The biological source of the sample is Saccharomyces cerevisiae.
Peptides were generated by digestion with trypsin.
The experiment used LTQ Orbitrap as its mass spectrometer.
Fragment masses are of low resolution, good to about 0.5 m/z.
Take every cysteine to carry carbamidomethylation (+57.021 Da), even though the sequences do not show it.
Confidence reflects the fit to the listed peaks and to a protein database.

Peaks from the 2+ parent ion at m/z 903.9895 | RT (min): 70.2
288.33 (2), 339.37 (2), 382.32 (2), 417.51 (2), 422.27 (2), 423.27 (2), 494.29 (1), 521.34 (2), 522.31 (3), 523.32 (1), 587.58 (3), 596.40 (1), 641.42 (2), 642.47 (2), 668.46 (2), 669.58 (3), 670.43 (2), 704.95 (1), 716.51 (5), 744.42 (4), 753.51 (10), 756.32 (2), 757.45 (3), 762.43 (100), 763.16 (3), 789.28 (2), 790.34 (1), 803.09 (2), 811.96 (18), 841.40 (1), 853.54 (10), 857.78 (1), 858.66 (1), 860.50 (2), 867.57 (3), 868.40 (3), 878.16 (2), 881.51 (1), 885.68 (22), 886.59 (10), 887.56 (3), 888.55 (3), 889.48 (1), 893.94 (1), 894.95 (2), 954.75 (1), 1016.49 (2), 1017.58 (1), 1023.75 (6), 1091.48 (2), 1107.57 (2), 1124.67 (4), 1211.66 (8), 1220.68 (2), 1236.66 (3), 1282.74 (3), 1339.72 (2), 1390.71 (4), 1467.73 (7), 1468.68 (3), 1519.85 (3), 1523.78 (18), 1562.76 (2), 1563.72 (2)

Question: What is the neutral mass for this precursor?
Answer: M = (m/z − 1.00728) × 2 = 1805.964 Da.

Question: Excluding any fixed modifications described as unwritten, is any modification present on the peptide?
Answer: Nope.

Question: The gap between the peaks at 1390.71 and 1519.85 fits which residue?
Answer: Delta = 129.14; match: glutamate (E) (residue mass 129.04).

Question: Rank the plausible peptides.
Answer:
  AIVPSGASTGIHEAVELR (prob. 0.99)

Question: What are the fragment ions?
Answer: [(288.33, "y2+"), (417.51, "y3+"), (587.58, "y5+"), (596.40, "b7+"), (716.51, "y6+"), (753.51, "y15-H2O++"), (762.43, "y15++"), (803.09, "y16-H2O++"), (811.96, "y16++"), (853.54, "y7+"), (1023.75, "y9+"), (1124.67, "y10+"), (1211.66, "y11+"), (1220.68, "b13+"), (1282.74, "y12+"), (1339.72, "y13+"), (1390.71, "b15+"), (1519.85, "b16+"), (1523.78, "y15+")]

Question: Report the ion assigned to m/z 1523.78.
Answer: That peak, m/z 1523.78, is y15+: the last 15 residues (PSGASTGIHEAVELR), charge 1+.

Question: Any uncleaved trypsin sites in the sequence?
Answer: Missed sites: 0.